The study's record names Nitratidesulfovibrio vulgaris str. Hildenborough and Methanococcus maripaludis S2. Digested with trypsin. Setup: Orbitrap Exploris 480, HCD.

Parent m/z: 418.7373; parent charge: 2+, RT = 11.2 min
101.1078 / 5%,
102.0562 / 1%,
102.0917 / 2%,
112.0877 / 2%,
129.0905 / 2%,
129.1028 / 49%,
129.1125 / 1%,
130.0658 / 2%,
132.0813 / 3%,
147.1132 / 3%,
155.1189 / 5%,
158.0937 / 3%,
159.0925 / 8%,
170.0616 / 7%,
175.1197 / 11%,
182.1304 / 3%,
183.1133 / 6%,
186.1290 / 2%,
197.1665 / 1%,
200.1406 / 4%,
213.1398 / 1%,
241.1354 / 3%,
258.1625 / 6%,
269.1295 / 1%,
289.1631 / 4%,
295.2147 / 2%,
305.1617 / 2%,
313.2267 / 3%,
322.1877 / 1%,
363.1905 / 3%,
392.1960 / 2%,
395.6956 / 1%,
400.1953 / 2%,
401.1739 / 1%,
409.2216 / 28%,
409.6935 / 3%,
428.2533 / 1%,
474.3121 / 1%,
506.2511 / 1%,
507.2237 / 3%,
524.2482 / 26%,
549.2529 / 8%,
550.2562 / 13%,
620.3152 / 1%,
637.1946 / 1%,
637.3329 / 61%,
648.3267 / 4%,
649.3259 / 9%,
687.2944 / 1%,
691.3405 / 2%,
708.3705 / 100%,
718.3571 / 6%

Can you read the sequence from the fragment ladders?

The precursor at m/z 418.7373 with charge 2+ has a neutral mass of 835.460 Da.

y ladder (C-terminus first), start = water + proton (19.018):
y1 175.1197: +156.1019 = R
y2 322.1877: +147.0680 = F
y3 409.2216: +87.0339 = S
y4 524.2482: +115.0266 = D
y5 637.3329: +113.0847 = L/I
y6 708.3705: +71.0376 = A
MH+ exceeds the last y ion by 128.10, corresponding to K

Reading the b ions from the N-terminus, with a proton (1.007) as the start:
b2 200.1406: +199.1333 = possibly A + K (order not shown)
b3 313.2267: +113.0861 = L/I
b4 428.2533: +115.0266 = D
End of the b ladder to MH+ - H2O: 390.20 = an unassigned stretch

The matching sequence is KAIDSFR, which has a calculated mass of 835.455 Da. Caveat: nothing in these steps tells L from I.

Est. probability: 0.99
What each peak is: 101.1078 a1 | 112.0877 imm R-NH3 | 129.1125 imm R | 158.0937 y1-NH3 | 175.1197 y1 | 182.1304 b2-H2O | 183.1133 b2-NH3 | 200.1406 b2 | 295.2147 b3-H2O | 305.1617 y2-NH3 | 313.2267 b3 | 322.1877 y2 | 392.1960 y3-NH3 | 409.2216 y3 | 428.2533 b4 | 507.2237 y4-NH3 | 524.2482 y4 | 637.3329 y5 | 691.3405 y6-NH3 | 708.3705 y6